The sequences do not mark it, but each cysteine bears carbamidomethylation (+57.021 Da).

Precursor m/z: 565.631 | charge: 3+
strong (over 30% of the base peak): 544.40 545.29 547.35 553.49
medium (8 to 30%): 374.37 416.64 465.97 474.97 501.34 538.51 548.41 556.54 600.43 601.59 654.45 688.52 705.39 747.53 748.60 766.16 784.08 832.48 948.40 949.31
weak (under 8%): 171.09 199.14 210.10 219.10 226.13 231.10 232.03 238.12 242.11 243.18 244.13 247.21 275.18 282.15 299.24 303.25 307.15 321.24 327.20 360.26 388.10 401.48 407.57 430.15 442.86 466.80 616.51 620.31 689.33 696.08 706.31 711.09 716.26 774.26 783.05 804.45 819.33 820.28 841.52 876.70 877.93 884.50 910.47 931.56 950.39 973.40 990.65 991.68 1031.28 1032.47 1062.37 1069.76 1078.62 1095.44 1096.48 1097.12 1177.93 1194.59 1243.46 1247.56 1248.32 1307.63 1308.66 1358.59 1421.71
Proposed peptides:
1. [+42.0106]-RTEM[+15.9949]ENEFVLIKK - good
Calculated monoisotopic mass: 1693.8709 Da; Matched intensity: 31%; Bonds covered: 8 of 12; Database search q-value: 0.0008; Source protein: Keratin, type II cytoskeletal 8 (KRT8, P05787); Species: Homo sapiens; Order not fixed by the main ion series: T2-E5
Fragment matches:
275.18: y2 +KK
501.34: y4 +LI
600.43: y5 +V
747.53: y6 +F
374.37: y6(2+)
876.70: y7 +E
990.65: y8 +N
199.14: b1 +[+42.0106]-R
705.39: b5
819.33: b6 +N
948.40: b7 +E
474.97: b7(2+)
1095.44: b8 +F
1194.59: b9 +V
1307.63: b10 +L
654.45: b10(2+)
711.09: b11(2+) +I
282.15: b2-H2O
766.16: b12-H2O(2+)
465.97: y11(3+) or b7-H2O(2+)
601.59: y5 13C
748.60: y6 13C
820.28: b6 13C
949.31: b7 13C
991.68: y8 13C
1308.66: b10 13C

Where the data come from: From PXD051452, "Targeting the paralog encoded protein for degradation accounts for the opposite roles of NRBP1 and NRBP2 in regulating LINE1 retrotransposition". Species: Homo sapiens. Proteolytic enzyme: trypsin. Expect fragment mass errors of up to 0.5 m/z.